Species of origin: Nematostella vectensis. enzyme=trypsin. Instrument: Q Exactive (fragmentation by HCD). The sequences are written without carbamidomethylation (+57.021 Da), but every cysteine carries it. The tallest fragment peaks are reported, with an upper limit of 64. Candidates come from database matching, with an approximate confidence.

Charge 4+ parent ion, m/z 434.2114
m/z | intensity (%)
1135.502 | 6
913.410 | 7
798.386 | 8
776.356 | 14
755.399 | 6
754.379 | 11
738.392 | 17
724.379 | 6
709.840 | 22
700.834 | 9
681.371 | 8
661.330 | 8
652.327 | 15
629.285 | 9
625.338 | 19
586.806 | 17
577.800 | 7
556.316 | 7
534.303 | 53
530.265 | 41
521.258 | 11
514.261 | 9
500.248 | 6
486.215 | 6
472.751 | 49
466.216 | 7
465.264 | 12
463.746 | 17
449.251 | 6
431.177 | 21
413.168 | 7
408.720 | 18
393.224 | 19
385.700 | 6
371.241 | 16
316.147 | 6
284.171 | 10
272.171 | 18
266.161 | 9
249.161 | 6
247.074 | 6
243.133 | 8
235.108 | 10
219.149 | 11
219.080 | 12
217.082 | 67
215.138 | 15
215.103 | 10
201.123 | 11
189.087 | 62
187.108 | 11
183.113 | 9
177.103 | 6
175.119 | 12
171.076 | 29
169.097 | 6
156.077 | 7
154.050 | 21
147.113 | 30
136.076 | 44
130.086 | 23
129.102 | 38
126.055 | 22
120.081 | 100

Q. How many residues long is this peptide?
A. 14 amino acid residues.

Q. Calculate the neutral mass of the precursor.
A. 1732.816 Da, found by subtracting 1.00728 from the m/z and multiplying the difference by 4.

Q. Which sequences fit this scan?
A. SEVDMLDIRDEFHK
How sure: very high

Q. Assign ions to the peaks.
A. immonium F = 120.081 | y(1)-H2O = 129.102 | y(1)-NH3 = 130.086 | y(1) = 147.113 | internal VD-CO = 187.108 | a(2) = 189.087 | internal VD = 215.103 | b(2) = 217.082 | internal DM-CO = 219.080 | internal DM = 247.074 | y(2)-H2O = 266.161 | y(2) = 284.171 | b(3) = 316.147 | b(4)-H2O = 413.168 | b(4) = 431.177 | y(7)-H2O 2+ = 463.746 | y(7) 2+ = 472.751 | internal DIRD = 500.248 | internal IRDE = 514.261 | b(9)-H2O 2+ = 521.258 | b(9) 2+ = 530.265 | y(9)-H2O 2+ = 577.800 | y(9) 2+ = 586.806 | y(10) 2+ = 652.327 | y(11)-H2O 2+ = 700.834 | y(11) 2+ = 709.840

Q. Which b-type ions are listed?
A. b2, b3, b4 and b9.